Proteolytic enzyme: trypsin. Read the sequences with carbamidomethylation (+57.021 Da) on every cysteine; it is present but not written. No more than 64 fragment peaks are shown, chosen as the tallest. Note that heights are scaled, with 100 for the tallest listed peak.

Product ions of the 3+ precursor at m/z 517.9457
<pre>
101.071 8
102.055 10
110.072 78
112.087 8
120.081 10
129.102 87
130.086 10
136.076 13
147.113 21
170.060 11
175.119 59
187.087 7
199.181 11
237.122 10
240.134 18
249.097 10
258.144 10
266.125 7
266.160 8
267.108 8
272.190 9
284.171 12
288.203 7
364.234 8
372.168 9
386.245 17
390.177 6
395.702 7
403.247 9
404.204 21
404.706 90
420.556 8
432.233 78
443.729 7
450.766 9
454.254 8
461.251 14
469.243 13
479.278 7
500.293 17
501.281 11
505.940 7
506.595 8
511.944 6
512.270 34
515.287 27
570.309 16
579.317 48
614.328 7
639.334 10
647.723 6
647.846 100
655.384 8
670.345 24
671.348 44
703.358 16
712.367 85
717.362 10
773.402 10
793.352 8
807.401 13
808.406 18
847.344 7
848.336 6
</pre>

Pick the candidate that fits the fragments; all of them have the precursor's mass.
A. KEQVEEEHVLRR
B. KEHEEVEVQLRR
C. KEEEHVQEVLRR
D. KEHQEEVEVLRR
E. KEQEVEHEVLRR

D, that is, KEHQEEVEVLRR.

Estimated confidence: 0.99
Peak annotations: imm(Q) at 101.07, imm(E) at 102.06, imm(H) at 110.07, imm(R-NH3) at 112.09, y1 at 175.12, b2-H2O at 240.13, EH-H2O internal at 249.10, b2 at 258.14, HQ internal at 266.13, EH internal at 267.11, y4^2 at 272.19, y6^2 at 386.25, y10^3 at 432.23, y7^2 at 450.77, parent-H2O^3 at 511.94, parent-NH3^3 at 512.27, y8^2 at 515.29, y9-H2O^2 at 570.31, y9^2 at 579.32, y10-NH3^2 at 639.33, y10^2 at 647.85, y5-NH3 at 655.38, y11-H2O^2 at 703.36, y11^2 at 712.37